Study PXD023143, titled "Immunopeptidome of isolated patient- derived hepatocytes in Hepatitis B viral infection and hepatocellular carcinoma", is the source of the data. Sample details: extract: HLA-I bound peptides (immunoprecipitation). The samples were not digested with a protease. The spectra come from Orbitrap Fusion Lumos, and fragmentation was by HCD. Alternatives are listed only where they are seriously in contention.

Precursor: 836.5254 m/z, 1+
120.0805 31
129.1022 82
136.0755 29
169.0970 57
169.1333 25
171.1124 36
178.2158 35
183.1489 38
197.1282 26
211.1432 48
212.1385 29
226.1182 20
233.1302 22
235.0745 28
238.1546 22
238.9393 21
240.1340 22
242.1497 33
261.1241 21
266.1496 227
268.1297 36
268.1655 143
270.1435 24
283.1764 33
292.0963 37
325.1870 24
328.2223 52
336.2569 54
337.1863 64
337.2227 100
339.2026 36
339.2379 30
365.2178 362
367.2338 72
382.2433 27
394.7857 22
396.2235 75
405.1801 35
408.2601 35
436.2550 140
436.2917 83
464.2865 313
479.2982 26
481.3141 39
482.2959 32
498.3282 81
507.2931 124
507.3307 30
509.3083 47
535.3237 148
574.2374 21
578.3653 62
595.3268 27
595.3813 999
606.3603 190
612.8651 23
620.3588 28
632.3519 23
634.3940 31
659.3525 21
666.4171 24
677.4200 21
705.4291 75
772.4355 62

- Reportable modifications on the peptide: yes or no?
  No modifications to list.

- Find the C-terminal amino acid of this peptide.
  Leucine or isoleucine (L/I).

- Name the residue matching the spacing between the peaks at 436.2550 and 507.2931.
  The match is alanine (A): gap 71.0381, residue mass 71.0371.

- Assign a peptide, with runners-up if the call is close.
  VAAPPAVVL [0.99]

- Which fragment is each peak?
  b2 171.1124, int(AAP) 240.1340, b3 242.1497, int(APP) 266.1496, int(PAV) 268.1655, int(AAPP) 337.1863, b4 339.2026, int(PPAV) 365.2178, int(PAVV) 367.2338, a5 408.2601, b5 436.2550, int(PPAVV) 464.2865, a6 479.2982, y5 498.3282, b6 507.2931, a7 578.3653, y6 595.3813, b7 606.3603, y7 666.4171, b8 705.4291